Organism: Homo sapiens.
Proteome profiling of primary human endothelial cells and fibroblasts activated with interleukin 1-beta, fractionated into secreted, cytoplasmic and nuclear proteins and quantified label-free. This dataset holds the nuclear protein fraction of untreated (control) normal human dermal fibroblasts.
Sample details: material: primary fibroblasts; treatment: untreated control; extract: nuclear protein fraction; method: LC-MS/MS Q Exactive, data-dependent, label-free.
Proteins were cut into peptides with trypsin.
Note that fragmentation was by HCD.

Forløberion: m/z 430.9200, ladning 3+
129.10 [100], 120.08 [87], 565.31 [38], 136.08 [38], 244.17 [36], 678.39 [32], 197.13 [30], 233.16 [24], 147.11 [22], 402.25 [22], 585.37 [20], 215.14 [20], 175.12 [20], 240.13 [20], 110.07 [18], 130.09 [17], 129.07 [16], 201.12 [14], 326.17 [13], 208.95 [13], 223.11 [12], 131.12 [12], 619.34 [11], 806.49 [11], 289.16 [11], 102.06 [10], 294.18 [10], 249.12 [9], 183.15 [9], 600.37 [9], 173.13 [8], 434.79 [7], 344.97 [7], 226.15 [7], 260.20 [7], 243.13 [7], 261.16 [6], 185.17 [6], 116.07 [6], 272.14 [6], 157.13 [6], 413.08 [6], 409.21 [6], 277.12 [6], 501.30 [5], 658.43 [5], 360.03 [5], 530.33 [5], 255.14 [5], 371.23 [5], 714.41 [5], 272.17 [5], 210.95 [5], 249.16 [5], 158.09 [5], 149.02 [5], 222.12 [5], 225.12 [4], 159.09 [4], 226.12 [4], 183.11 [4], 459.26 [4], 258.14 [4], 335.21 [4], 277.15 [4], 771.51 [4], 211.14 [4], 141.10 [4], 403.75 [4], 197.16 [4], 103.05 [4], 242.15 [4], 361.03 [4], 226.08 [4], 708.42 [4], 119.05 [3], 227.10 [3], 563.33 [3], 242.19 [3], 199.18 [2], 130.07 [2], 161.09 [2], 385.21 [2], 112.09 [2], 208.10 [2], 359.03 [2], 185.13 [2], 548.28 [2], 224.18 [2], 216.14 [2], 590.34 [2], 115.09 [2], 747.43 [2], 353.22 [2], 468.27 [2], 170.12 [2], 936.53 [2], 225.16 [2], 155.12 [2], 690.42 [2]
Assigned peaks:
175.12  y1+ +R
289.16  y2+ +N
402.25  y3+ +I
565.31  y4+ +Y
678.39  y5+ +L
806.49  y6+ +K
403.75  y6++
468.27  y7++ +E
243.13  b2+ +EI
158.09  y1-NH3+
272.14  y2-NH3+
385.21  y3-NH3+
548.28  y4-NH3+
459.26  y7-H2O++
225.12  b2-H2O+
708.42  b6-H2O+
102.06  a1+
215.14  a2+
353.22  int(IEK-H2O)
371.23  int(IEK)
112.09  imm R-NH3
136.08  imm Y
Peptide matches:
1. EIIEKLYINR (high)
Modifications: none
Elemental formula: C59H99N15O17
Calculated mass: 1289.7343 Da
Error: +3.0 ppm
Backbone bonds with an ion: 8 of 9
Measured neutral mass: 1289.738 Da
Residues the ladder does not order: E1-I2